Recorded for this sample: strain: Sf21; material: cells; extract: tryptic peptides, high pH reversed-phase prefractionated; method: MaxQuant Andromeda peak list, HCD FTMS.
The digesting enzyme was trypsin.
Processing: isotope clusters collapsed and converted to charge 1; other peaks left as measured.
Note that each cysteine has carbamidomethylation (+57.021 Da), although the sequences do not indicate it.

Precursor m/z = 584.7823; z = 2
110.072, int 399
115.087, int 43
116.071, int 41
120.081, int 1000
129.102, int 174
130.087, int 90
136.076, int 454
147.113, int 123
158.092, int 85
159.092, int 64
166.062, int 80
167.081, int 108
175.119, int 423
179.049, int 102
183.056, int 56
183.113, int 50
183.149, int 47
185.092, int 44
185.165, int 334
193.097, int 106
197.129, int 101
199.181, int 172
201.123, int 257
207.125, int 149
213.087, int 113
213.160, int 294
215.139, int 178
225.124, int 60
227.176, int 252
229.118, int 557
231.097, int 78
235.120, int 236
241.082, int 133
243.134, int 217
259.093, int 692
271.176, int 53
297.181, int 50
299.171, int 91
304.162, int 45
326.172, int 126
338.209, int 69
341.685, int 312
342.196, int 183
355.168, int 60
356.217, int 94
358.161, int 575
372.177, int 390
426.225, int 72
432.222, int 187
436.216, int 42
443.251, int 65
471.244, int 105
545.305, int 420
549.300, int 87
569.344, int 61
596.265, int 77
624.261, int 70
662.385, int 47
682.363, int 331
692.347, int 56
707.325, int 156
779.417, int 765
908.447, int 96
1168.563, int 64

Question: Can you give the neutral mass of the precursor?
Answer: The value is 1167.550 Da, the product of (m/z − 1.00728) and 2.

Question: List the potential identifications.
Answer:
  [-17.0265]-QMFPHLQER (confidence 0.99)

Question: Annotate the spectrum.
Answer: 175.119: y1, 304.162: y2, 432.222: y3, 545.305: y4, 682.363: y5, 341.685: y5++, 779.417: y6, 624.261: b5, 158.092: y1-NH3, 596.265: a5, 1168.563: precursor, 110.072: imm(H), 120.081: imm(F)

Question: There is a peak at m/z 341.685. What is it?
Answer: The ion y5++ accounts for m/z 341.685: the last 5 residues (HLQER), charge 2+.

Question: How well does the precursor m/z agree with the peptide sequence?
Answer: The m/z should be 584.7820 in theory, so the error is +0.5 ppm.

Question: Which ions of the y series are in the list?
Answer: y1, y2, y3, y4, y5 and y6.

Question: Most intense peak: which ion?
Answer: The ion imm(F) accounts for m/z 120.081: the immonium ion of phenylalanine.